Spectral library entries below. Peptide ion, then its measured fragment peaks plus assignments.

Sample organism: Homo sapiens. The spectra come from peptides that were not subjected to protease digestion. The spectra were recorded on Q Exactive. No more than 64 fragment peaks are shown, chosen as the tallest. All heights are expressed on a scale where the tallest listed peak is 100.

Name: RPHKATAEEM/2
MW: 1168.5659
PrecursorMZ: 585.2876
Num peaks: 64
129.099 2
150.058 6 y1
157.109 2
173.092 2
254.161 17 b2
259.092 2
261.090 9 y2-H2O
279.101 2 y2
367.725 1
373.211 2 b3-H2O
390.133 1 y3-H2O
391.220 3 b3
401.719 2
432.247 1
506.255 2
507.797 3
519.262 3
528.295 10
545.795 9
567.291 2
568.308 3
576.311 16
576.824 14
577.352 3
579.645 1
579.971 2
580.310 3
590.356 4 b5
630.310 1
638.326 2
647.368 2
673.392 4 b6-H2O
691.408 5
734.441 2 a7
749.370 1
762.436 12 b7
767.368 5
779.357 1 y7
784.418 4
863.482 4 a8
866.495 3
873.472 8 b8-H2O
891.477 34 b8
916.421 4 y8
947.546 5
965.565 11
974.514 4
992.526 8 a9
1002.512 12 b9-H2O
1007.587 5
1012.478 6
1013.463 1 y9
1020.521 39 b9
1022.610 4
1024.624 31
1032.498 1
1038.540 17
1042.550 4
1053.507 8
1056.596 57
1088.555 10
1126.631 5
1153.514 6
1169.658 100
Probability: 0.90

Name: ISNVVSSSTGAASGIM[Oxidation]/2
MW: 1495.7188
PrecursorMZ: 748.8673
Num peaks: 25
120.081 6
129.102 8
145.049 5
166.053 86 y1
228.171 5
279.137 20 y2
301.151 10 internal SNV
313.876 5
315.167 22 b3
336.159 9 y3
382.756 6
386.237 10 a4
400.220 15 internal SNVV
414.235 21 b4
423.190 23 y4
461.265 6
469.232 8
494.230 13 y5
513.300 12 b5
588.728 8
723.326 11 y8
984.432 11 y11
1040.203 9
1080.562 12
1496.785 100
Probability: 0.99

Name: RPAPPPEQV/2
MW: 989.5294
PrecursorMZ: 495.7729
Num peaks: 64
129.102 10
132.102 14
141.102 14
169.097 12
169.133 4
226.154 6
228.134 8 y2-H2O
229.118 8 y2-NH3
247.111 40
254.161 11 b2
325.197 21 b3
349.198 5
377.193 10
380.217 5
393.249 6
412.183 4
420.263 4
422.251 30 b4
445.262 27
448.230 10
491.307 6 a5
519.304 36 b5
526.250 10
543.278 17
603.290 8
616.350 10 b6
633.385 11
647.375 13
664.377 6
666.351 4 y6
674.320 5
677.338 11
691.314 6
694.422 7
717.405 12 a7
728.469 6
730.425 5
731.337 8
732.461 25
744.450 43
745.392 46 b7
746.443 6
748.370 11
758.432 20
760.373 10
760.455 39
788.365 29
792.461 7
793.464 11
805.383 11
822.412 16
825.514 29
826.532 16
831.529 32
841.505 9
859.401 18
859.523 44
873.456 8 b8
877.534 6
890.515 100
902.431 31
919.452 18
925.592 13
990.624 53
Probability: 0.99

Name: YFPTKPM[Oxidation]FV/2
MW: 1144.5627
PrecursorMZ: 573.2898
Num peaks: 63
120.077 21
129.102 3
132.102 4
136.075 35 Imm-Y
159.077 2
166.053 3
166.086 4
169.097 2
169.133 1
171.113 1 internal PT-CO
182.048 1
185.128 1
199.108 2 internal PT
203.139 2
229.101 1
229.155 13
233.097 1
245.095 5 internal PM[Oxidation]
265.155 2 y2
267.082 1
280.098 3
283.144 52 a2
311.139 6 b2
327.203 3 internal PTK
327.685 2
345.686 3
359.684 3
378.315 1
392.166 2 internal PM[Oxidation]F
400.206 1
426.167 3
432.230 1
445.243 3 y4-CH4SO
460.159 1
463.169 2
484.234 1
509.243 30 b4
510.685 2
534.276 4
541.298 4
564.291 2 parent-H2O++
603.355 2
627.808 2
637.336 6 b5
653.386 2
685.242 2
687.834 2
718.361 5 internal PTKPM[Oxidation]F
720.364 3
721.385 3
730.366 2
736.371 3
738.381 10 y6
771.439 25 y7-CH4SO
835.438 100 y7
837.433 3
851.390 3
894.849 2
982.494 2 y8
1015.502 3
1033.517 2
1064.385 9
1091.815 2
Probability: 0.99